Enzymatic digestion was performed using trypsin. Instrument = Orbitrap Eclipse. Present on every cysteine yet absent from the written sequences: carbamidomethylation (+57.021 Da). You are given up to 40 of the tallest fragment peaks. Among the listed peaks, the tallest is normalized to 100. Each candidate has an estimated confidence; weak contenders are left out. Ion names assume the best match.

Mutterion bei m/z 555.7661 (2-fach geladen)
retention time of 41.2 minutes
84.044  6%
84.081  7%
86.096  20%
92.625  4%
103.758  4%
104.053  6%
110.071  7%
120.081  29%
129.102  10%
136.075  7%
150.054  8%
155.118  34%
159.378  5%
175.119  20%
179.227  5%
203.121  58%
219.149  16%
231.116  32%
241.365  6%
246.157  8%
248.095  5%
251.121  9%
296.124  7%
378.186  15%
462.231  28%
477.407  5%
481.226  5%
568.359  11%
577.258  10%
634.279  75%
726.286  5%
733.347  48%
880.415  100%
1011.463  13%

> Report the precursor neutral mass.
First m/z − 1.00728, then × 2: 1109.518 Da.

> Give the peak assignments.
175.119 y1, 462.231 y4, 577.258 y5, 634.279 y6, 733.347 y7, 880.415 y8, 1011.463 y9, 231.116 b2, 378.186 b3, 203.121 a2, 84.044 imm. E-H2O, 104.053 imm. M, 120.081 imm. F

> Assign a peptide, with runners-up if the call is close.
VMFVGDSAER
Reliability: confident, 99%
Alternatives: none

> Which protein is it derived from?
Transmembrane protein (TGME49_289380, S8F388), residues 252 to 261.

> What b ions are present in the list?
b2 and b3.